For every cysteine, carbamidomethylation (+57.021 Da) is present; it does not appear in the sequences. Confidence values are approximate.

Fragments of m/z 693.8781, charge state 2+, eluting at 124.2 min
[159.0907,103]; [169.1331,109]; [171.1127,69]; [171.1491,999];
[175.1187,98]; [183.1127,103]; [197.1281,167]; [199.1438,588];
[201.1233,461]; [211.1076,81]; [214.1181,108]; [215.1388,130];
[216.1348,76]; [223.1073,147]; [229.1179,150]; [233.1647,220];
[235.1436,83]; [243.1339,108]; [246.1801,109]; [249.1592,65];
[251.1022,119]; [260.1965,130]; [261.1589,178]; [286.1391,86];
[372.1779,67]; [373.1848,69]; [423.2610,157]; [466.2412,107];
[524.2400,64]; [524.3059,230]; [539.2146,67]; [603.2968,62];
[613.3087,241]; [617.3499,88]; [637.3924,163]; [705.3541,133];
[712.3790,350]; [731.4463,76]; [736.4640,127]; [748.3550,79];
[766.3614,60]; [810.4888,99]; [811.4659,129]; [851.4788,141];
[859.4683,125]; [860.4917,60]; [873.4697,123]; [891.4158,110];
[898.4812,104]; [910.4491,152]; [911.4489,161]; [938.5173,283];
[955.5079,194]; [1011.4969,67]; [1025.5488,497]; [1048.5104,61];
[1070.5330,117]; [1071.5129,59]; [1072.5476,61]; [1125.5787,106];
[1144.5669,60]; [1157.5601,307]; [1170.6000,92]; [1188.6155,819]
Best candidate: VVYSSDVLTYIK
Probability: 99%
Molecular formula: C65H103N13O20 | Calculated monoisotopic mass: 1385.7442 Da | Precursor error: -1.9 ppm | Intensity explained: 45% | Bonds covered: 9 of 11 | Protein match: Uncharacterized protein aq_1369 (aq_1369, O67381) | Protein positions: 174-185 | Organism: Aquifex aeolicus | Observed mass: 1385.742 Da | Cleavage: one end was not made by the enzyme | Order not fixed by the main ion series: I11-K12
Peak assignments:
y2+ 260.1965
y3+ 423.2610
y4+ 524.3059
y5+ 637.3924
y6+ 736.4640
y7+ 851.4788
y8+ 938.5173
y9+ 1025.5488
y10+ 1188.6155
b2+ 199.1438
y10-H2O+ 1170.6000
a2+ 171.1491
internal LT-H2O 197.1281
internal LT 215.1388
internal YS-CO 223.1073
internal YS 251.1022

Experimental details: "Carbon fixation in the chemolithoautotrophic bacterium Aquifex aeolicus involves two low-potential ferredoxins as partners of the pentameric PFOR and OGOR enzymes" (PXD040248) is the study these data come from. The sample material stems from Aquifex aeolicus. Conditions of this sample: strain: VF5; material: cells; medium: SME mineral medium with thiosulfate under H2/CO2; time: late exponential phase; extract: total protein extract (5% SDS), S-Trap digestion. The peptides result from digestion with trypsin. Recorded with HCD fragmentation (instrument: Q Exactive).